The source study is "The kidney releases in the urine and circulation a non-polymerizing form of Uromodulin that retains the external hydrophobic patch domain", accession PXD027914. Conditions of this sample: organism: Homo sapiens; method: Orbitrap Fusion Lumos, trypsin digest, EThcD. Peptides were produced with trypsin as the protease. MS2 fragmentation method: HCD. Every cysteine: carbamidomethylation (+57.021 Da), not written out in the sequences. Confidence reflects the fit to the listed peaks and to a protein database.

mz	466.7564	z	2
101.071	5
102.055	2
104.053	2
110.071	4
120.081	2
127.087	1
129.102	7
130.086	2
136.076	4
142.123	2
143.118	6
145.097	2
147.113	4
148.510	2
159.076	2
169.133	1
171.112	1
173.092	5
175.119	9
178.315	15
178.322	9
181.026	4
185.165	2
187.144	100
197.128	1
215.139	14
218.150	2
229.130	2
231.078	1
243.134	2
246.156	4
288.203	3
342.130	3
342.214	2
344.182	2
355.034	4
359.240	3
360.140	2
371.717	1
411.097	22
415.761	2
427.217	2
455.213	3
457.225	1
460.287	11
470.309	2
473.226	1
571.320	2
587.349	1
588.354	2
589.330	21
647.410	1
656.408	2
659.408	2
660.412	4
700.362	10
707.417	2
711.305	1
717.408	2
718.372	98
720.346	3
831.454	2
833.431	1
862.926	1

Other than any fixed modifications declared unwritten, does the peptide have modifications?
None to report.

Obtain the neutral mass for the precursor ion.
Applying (m/z − 1.00728) × 2 yields 931.498 Da.

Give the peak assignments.
175.119  y1 +R
246.156  y2 +A
359.240  y3 +L
460.287  y4 +T
589.330  y5 +E
718.372  y6 +E
831.454  y7 +I
215.139  b2 +TI
344.182  b3 +E
473.226  b4 +E
229.130  y2-NH3
342.214  y3-NH3
571.320  y5-H2O
700.362  y6-H2O
197.128  b2-H2O
455.213  b4-H2O
187.144  a2
243.134  internal-IE
342.130  internal-EET-H2O
360.140  internal-EET
102.055  immonium E

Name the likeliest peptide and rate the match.
TIEETLAR, 99%

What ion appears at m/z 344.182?
m/z 344.182: b3, the first 3 residues (TIE), charge 1+.

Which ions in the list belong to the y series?
y1, y2, y3, y4, y5, y6 and y7.